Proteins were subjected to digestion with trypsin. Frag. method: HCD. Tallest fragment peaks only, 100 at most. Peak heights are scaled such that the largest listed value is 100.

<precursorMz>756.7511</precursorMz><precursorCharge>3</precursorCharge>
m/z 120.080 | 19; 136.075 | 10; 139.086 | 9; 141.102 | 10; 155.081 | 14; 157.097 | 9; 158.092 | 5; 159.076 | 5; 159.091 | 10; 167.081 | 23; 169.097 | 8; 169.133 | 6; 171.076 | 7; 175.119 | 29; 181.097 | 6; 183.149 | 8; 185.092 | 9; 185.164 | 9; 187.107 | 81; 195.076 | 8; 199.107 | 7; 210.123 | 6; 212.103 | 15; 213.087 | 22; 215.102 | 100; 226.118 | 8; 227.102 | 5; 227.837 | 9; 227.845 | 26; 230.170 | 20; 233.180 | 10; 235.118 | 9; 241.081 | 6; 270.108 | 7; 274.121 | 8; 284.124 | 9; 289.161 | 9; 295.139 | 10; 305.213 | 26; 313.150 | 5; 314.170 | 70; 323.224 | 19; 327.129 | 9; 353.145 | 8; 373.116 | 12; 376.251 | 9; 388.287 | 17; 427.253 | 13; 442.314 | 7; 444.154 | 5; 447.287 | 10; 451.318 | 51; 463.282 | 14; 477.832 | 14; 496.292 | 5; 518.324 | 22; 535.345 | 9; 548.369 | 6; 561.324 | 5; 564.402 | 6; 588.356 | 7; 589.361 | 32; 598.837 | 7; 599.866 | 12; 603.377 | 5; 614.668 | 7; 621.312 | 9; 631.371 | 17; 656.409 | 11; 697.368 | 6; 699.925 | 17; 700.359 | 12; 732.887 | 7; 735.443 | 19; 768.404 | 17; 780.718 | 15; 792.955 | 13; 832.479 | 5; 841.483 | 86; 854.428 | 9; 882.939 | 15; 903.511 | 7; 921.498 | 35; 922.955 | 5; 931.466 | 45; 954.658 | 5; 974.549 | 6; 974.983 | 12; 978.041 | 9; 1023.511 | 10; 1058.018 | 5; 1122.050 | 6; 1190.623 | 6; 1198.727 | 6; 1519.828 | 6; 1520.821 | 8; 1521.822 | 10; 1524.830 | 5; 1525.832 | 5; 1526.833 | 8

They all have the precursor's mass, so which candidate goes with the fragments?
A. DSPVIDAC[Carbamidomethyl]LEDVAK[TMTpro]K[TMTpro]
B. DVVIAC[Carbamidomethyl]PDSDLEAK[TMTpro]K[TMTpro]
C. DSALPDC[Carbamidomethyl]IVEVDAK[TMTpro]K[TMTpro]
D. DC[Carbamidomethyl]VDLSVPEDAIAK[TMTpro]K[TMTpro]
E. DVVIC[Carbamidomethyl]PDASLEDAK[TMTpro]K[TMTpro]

Choose E, DVVIC[Carbamidomethyl]PDASLEDAK[TMTpro]K[TMTpro]. b and y ions matched in the spectrum: 4 for A, 11 for B, 5 for C, 4 for D and 17 for E.

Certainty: secure
Ion assignments: 187.107 is a2+; 215.102 is b2+; 284.124 is int PDA; 305.213 is tag ion; 314.170 is b3+; 373.116 is int C[Carbamidomethyl]PD; 427.253 is b4+; 442.314 is y2++; 444.154 is int C[Carbamidomethyl]PDA; 451.318 is y1+; 477.832 is y3++; 535.345 is y4++; 599.866 is y5++; 656.409 is y6++; 699.925 is y7++; 735.443 is y8++; 792.955 is y9++; 832.479 is y10-H2O++; 841.483 is y10++; 921.498 is y11++; 954.658 is y3+; 978.041 is y12++; 1198.727 is y5+